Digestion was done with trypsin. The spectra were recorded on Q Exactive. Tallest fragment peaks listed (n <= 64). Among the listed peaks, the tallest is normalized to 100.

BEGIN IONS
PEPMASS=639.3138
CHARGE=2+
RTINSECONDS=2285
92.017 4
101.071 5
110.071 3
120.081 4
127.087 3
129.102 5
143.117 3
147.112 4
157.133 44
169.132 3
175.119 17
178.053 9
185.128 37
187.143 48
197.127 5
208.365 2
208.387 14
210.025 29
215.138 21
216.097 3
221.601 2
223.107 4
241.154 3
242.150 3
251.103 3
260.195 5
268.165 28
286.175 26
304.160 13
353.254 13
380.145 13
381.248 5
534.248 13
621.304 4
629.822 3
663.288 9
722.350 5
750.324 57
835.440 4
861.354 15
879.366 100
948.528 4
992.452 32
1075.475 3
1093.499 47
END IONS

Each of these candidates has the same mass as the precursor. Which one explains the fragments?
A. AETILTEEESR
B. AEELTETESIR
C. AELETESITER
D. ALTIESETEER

D: ALTIESETEER. b and y ions that find a matching peak: 2 for A, 1 for B, 2 for C and 10 for D.

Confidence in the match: high
Explained peaks:
mz,ion
175.119,y1 +R
304.160,y2 +E
534.248,y4 +TE
663.288,y5 +E
750.324,y6 +S
879.366,y7 +E
992.452,y8 +I
1093.499,y9 +T
185.128,b2 +AL
286.175,b3 +T
861.354,y7-H2O
268.165,b3-H2O
381.248,b4-H2O
157.133,a2
187.143,internal-LT-CO
197.127,internal-LT-H2O
215.138,internal-LT